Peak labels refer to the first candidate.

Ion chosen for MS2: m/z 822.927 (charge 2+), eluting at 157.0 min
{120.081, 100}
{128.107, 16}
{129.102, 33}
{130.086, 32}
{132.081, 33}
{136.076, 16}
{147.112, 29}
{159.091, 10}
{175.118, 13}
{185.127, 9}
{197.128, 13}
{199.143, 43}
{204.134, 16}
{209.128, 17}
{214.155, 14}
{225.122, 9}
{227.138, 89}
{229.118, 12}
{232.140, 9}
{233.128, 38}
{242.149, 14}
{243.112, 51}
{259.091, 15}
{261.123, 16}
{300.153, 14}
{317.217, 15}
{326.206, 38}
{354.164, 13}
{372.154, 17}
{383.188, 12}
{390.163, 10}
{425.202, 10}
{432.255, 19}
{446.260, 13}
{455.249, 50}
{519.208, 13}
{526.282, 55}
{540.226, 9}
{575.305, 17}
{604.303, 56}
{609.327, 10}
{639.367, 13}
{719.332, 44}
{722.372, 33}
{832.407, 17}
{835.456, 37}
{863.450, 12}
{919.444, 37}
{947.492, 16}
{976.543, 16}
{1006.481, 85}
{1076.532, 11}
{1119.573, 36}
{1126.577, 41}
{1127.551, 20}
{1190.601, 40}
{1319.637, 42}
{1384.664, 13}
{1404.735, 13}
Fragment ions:
175.118 y1 +R
232.140 y2 +G
432.255 y4 +LS
604.303 y6 +GD
719.332 y7 +D
832.407 y8 +L
919.444 y9 +S
1006.481 y10 +S
1190.601 y12 +AL
1319.637 y13 +E
227.138 b2 +[Acetyl]-LA
326.206 b3 +V
455.249 b4 +E
526.282 b5 +A
639.367 b6 +L
209.128 b2-18
128.107 a1
199.143 a2
185.127 int. AL
229.118 int. VE
300.153 int. AVE
Candidate sequences:
- [Acetyl]-LAVEALSSLDGDLSGR | strong
PTMs: acetylation on the N-terminus; Share of listed intensity explained: 46%; Bond coverage: 12 of 15; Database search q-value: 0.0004; Protein match: Creatine kinase B-type (Ckb, Q04447); Organism: Mus musculus

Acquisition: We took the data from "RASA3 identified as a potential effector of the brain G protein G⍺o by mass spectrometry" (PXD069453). In terms of species, the sample is from Mus musculus. Sample details: material: whole brain lysate immunoprecipitate; treatment: anti-Gαo IP, GDP; dose: 100 µM nucleotide; extract: gel plug in-gel tryptic digest. Peptides were generated by digestion with trypsin. The mass spectrometer was Q Exactive Plus.